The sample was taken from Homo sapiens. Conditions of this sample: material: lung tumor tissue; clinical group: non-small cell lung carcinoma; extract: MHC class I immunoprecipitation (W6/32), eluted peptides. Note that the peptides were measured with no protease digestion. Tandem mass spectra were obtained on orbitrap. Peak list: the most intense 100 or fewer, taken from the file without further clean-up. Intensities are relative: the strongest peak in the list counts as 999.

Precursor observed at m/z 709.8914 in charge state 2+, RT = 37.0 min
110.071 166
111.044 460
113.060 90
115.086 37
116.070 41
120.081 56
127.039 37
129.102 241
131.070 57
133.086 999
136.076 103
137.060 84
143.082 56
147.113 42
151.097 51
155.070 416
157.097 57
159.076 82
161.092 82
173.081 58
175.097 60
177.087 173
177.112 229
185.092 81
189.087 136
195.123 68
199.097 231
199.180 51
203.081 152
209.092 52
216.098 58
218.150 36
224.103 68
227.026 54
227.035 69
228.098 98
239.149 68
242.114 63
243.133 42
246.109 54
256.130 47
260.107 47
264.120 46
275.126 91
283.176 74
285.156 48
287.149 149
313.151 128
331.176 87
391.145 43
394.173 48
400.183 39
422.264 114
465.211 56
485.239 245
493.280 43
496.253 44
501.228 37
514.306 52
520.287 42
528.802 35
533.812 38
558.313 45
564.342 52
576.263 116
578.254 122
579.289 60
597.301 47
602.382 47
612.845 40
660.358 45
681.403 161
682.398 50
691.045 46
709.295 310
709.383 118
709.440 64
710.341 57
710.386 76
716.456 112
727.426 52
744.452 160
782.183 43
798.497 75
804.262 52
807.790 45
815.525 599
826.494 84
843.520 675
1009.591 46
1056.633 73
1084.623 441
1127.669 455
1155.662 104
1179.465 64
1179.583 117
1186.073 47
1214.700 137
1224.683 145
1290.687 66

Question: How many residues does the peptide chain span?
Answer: The peptide is 15 residues long.

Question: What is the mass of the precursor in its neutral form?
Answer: A neutral mass of 1417.768 Da follows from (m/z − 1.00728) × 2.

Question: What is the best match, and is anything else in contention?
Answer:
- KGLFRAAVPSGASTG [99%]

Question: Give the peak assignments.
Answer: 843.520: b8, 815.525: a8, 1127.669: a12, 1084.623: b11, 177.087: y2, 744.452: b7, 1224.683: b13-H2O, 313.151: int. PSGA, 576.263: y7, 422.264: b8^2, 716.456: a7, 1155.662: b12, 826.494: b8-NH3, 159.076: y2-H2O, 1056.633: a11, 224.103: int. PSG-H2O, 1290.687: y14, 242.114: int. PSG, 216.098: int. SGA, 120.081: F immonium, 246.109: y3-H2O, 514.306: b10^2, 727.426: b7-NH3, 602.382: b5, 264.120: y3, 1009.591: b10-H2O, 612.845: b13-H2O^2, 400.183: int. PSGAS, 533.812: b11-H2O^2, 501.228: int. PSGAST

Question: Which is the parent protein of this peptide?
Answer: Gamma-enolase (ENO2, P09104), residues 28 to 42 (other genes whose proteins hold it: 1).

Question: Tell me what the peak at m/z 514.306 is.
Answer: m/z 514.306 is labelled b10^2, which refers to the first 10 residues (KGLFRAAVPS), charge 2+.

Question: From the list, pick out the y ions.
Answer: y2, y3, y7 and y14.

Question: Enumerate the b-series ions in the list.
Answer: b5, b7, b8, b10, b11 and b12.